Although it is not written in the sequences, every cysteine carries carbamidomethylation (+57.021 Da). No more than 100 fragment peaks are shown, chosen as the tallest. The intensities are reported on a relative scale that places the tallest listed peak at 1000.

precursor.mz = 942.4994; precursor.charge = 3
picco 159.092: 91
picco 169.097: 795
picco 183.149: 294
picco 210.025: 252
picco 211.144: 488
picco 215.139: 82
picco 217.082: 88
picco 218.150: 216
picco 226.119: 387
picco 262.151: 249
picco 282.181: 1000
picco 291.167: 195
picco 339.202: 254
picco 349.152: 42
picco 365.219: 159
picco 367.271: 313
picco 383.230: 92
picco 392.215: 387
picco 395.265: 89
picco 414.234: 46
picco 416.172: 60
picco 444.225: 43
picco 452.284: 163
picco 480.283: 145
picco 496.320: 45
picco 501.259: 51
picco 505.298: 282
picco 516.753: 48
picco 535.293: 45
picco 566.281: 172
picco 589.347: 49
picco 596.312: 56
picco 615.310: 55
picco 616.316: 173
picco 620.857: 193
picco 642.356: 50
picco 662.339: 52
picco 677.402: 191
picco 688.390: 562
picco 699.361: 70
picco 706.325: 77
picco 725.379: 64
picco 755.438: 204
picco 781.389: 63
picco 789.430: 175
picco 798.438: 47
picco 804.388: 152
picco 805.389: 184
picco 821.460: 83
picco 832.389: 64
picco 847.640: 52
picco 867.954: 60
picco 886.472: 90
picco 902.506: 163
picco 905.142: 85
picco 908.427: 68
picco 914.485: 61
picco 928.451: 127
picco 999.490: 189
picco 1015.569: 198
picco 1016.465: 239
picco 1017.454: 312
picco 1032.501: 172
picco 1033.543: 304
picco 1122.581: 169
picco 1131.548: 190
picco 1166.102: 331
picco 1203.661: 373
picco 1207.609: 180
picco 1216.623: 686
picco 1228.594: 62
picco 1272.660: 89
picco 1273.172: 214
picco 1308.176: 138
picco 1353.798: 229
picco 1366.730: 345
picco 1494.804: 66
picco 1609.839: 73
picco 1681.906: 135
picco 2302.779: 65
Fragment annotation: 282.18 b3; 211.14 b2; 392.22 y4; 1203.66 y11; 1366.73 y12; 367.27 a4; 1033.54 y9; 183.15 a2; 505.30 y5; 1273.17 y23 2+ iso1; 755.44 y7; 291.17 y3; 1207.61 y22-NH3 2+; 1308.18 y24 2+; 383.23 int. PAIT; 886.47 y8; 1272.66 y23 2+; 395.27 b4; 1609.84 y14; 1494.80 y13; 914.49 y16 2+; 416.17 int. FMH; 496.32 b5; 349.15 int. NSF
Suggested sequence: LPAITSTLNSFADKYGIFMHLITSGK
ID confidence: 98%
Other candidates: n/a
Molecular formula: C130H205N31O37S
Precursor error: -2.5 ppm
Matched intensity: 37%
Bonds covered: 15 of 25
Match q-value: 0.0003
Measured neutral mass: 2824.476 Da
Order taken from the database: L1-P2, S6-S10, F11-A12, G16-I17, H20-L21, S24-K26

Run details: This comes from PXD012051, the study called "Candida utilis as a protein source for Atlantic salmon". The specimen is from Salmo salar. Recorded for this sample: material: blood plasma. Proteolytic enzyme: trypsin. Measured on Q Exactive.